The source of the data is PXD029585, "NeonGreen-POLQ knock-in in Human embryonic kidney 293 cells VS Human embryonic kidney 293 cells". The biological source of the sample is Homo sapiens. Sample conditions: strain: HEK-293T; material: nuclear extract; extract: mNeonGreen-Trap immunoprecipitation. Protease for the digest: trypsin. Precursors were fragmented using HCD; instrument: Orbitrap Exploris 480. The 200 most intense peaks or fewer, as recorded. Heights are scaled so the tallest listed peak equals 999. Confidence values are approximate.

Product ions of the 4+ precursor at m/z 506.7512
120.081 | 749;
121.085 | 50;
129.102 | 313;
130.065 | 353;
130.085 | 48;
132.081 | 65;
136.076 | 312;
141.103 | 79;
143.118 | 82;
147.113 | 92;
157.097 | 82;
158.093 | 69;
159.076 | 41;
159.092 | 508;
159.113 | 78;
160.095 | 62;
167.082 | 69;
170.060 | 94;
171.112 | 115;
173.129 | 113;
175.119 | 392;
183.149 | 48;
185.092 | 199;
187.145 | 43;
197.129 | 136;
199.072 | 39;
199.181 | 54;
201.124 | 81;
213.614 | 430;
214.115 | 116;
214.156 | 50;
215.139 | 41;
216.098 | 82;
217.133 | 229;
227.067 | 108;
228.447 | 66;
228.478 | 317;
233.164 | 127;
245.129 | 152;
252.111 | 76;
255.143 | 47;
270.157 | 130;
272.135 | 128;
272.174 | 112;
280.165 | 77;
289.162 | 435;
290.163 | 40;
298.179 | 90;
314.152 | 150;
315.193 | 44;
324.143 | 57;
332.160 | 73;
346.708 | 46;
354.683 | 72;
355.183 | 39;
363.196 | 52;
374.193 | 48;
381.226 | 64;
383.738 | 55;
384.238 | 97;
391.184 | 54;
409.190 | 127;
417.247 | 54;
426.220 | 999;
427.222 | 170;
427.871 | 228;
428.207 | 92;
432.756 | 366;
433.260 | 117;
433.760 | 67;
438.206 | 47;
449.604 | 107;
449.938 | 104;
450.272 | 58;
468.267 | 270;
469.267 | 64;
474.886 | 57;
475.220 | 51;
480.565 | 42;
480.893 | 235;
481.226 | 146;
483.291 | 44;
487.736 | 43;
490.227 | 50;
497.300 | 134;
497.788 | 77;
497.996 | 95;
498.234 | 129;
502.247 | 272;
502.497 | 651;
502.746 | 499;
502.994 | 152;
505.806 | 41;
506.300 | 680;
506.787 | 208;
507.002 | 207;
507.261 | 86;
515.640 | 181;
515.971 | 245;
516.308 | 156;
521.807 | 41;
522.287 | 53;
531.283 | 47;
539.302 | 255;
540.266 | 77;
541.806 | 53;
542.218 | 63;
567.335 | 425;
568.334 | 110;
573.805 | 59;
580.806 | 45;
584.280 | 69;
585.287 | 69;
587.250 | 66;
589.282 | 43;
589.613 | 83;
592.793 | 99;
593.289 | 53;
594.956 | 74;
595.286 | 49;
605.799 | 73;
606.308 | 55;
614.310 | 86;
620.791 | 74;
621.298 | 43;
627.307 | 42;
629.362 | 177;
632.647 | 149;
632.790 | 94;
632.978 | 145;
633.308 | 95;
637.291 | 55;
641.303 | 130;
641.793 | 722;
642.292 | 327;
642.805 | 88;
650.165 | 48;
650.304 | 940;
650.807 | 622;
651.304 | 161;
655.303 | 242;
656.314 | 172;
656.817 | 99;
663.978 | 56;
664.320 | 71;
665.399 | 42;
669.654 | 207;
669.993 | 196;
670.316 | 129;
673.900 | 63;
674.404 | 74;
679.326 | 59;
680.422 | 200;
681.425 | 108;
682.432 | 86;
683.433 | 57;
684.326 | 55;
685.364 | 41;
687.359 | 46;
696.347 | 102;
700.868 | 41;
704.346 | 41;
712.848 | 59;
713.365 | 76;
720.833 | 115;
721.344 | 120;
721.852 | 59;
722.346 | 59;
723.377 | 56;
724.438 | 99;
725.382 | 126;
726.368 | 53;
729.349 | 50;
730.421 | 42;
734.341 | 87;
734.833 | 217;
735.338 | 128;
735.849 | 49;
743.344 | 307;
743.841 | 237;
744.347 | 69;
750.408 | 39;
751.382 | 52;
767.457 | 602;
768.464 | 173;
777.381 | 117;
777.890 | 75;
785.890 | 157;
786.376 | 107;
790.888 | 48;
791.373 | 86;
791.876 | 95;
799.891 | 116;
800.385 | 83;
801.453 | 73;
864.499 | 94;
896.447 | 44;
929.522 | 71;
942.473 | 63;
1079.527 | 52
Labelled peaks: {"175.12": "y1 +R", "289.16": "y2 +N", "426.22": "y3 +H", "213.61": "y3²⁺", "539.30": "y4 +L", "270.16": "y4²⁺", "725.38": "y5 +W", "363.20": "y5²⁺", "620.79": "y9²⁺", "720.83": "y11²⁺ +EA", "480.89": "y11³⁺", "594.96": "y13³⁺ +RW", "632.65": "y14³⁺ +L", "713.37": "b5", "592.79": "b9²⁺", "650.30": "b10²⁺ +D", "743.34": "b11²⁺ +W", "799.89": "b12²⁺ +L", "158.09": "y1-NH3", "272.14": "y2-NH3", "409.19": "y3-NH3", "522.29": "y4-NH3", "354.68": "y5-NH3²⁺", "381.23": "b3-NH3", "696.35": "b5-NH3", "584.28": "b9-NH3²⁺", "641.30": "b10-H2O²⁺", "641.79": "b10-NH3²⁺", "734.34": "b11-H2O²⁺", "734.83": "b11-NH3²⁺", "790.89": "b12-H2O²⁺", "791.37": "b12-NH3²⁺", "214.16": "a2", "502.25": "precursor-H2O⁴⁺", "502.50": "precursor-NH3⁴⁺", "252.11": "HN internal", "159.09": "imm. W", "160.10": "imm. W 13C", "214.12": "y3²⁺ 13C", "290.16": "y2 13C", "355.18": "y5-NH3²⁺ 13C", "427.22": "y3 13C", "481.23": "y11³⁺ 13C", "502.75": "precursor-NH3⁴⁺ 13C", "502.99": "precursor-NH3⁴⁺ 13C2", "595.29": "y13³⁺ 13C", "621.30": "y9²⁺ 13C", "632.98": "y14³⁺ 13C", "633.31": "y14³⁺ 13C2", "642.29": "b10-NH3²⁺ 13C", "650.81": "b10²⁺ 13C", "651.30": "b10²⁺ 13C2", "735.34": "b11-NH3²⁺ 13C", "743.84": "b11²⁺ 13C", "744.35": "b11²⁺ 13C2", "791.88": "b12-NH3²⁺ 13C"}
Best match: QLRWEAERDDWLHNR (confidence 99%)
Molecular formula: C88H130N30O26
Monoisotopic mass: 2022.9773 Da
Backbone bonds with an ion: 11 of 14
From protein: CCAAT/enhancer-binding protein zeta (CEBPZ, Q03701)
Neutral mass: 2022.976 Da
Stretches of unproven order: R3-W4, E7-D9